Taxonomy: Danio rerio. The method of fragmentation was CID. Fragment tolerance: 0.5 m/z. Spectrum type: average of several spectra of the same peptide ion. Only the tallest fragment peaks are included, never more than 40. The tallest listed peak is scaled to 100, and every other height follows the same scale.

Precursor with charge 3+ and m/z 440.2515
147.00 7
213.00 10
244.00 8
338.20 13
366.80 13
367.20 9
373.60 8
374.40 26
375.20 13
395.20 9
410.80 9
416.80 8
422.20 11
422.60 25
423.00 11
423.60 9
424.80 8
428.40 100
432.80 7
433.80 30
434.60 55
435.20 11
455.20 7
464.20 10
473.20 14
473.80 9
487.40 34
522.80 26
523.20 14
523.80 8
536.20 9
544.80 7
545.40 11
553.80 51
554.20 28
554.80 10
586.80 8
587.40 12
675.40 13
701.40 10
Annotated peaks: {"y(1)": 147.00, "y(3)": 374.40, "y(4)": 487.40, "y(6)": 675.40, "y(6)++": 338.20, "y(7)++": 366.80, "y(11)++": 553.80, "b(6)": 587.40, "b(8)": 701.40, "b(9)++": 416.80, "b(10)++": 473.20, "b(11)++": 522.80, "b(12)++": 586.80, "y(11)-H2O++": 544.80, "precursor-H2O+++": 434.60}
Top candidate: VITVSSGGMLVQK (prob. 0.99)
Share of listed intensity explained: 44%
Residues the ladder does not order: V1-I2, T3-S6